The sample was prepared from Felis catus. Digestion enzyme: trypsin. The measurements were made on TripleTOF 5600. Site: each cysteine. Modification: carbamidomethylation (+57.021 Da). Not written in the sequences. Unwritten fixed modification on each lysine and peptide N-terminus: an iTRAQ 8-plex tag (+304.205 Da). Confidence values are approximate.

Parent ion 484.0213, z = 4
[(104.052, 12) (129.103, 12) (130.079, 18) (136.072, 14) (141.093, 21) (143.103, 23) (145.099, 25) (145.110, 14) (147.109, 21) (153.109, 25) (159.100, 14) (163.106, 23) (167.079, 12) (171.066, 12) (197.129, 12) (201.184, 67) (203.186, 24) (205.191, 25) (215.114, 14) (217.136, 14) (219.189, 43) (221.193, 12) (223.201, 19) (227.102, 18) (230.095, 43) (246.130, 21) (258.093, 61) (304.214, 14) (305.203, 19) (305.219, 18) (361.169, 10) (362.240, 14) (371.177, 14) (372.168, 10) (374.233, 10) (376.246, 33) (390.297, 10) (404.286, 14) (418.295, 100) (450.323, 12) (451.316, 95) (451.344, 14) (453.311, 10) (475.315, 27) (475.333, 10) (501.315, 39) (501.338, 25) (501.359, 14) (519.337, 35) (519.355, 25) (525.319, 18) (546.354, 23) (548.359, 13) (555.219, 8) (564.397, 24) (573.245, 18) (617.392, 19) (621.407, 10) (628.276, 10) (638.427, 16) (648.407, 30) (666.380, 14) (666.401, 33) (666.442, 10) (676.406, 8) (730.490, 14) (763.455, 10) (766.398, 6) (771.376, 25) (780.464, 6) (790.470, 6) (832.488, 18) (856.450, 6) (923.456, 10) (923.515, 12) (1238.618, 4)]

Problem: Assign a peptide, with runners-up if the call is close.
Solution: ITFPCISDMIK, probability 99%

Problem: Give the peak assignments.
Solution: b(1) = 418.295, y(1) = 451.316, b(2) = 519.337, b(3) = 666.401, b(3)-H2O = 648.407, b(2)-H2O = 501.338, y(2) = 564.397, a(3) = 638.427, Imm-M = 104.052, b(4) = 763.455, a(1) = 390.297, b(8) = 1238.618

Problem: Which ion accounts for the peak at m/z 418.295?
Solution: The peak at m/z 418.295 is assigned to b(1), which represents the first residue (I), charge 1+.